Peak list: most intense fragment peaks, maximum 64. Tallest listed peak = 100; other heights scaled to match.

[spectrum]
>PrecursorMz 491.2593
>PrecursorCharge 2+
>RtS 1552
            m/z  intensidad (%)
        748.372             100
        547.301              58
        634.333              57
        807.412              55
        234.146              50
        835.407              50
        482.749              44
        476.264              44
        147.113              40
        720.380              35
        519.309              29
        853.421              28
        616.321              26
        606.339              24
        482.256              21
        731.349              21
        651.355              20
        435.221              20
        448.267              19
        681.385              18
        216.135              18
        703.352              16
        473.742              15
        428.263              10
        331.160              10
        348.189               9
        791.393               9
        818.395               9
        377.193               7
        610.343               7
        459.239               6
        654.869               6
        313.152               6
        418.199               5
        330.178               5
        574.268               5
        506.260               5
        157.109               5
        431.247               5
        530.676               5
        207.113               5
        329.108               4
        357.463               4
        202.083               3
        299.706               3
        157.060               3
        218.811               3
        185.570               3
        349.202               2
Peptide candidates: {"RGYVASNSK": "99%"}
Chemical formula: C41H68N14O14
Precursor mass error: +0.1 ppm
Intensity explained: 80%
Bonds covered: 6 of 8
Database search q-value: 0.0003
Stretches of unproven order: R1-Y3
What each peak is: [(147.11, "y1"), (202.08, "internal SN"), (216.14, "y2-18"), (234.15, "y2"), (330.18, "y3-18"), (331.16, "y3-17"), (348.19, "y3"), (349.20, "a3"), (377.19, "b3"), (435.22, "y4"), (448.27, "a4"), (459.24, "b4-17"), (476.26, "b4"), (482.26, "parent-18^2"), (482.75, "parent-17^2"), (506.26, "y5"), (519.31, "a5"), (547.30, "b5"), (606.34, "a6"), (616.32, "b6-18"), (634.33, "b6"), (720.38, "a7"), (731.35, "b7-17"), (748.37, "b7"), (807.41, "a8"), (835.41, "b8")]

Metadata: Organism(s): Arabidopsis thaliana. The digestion used trypsin.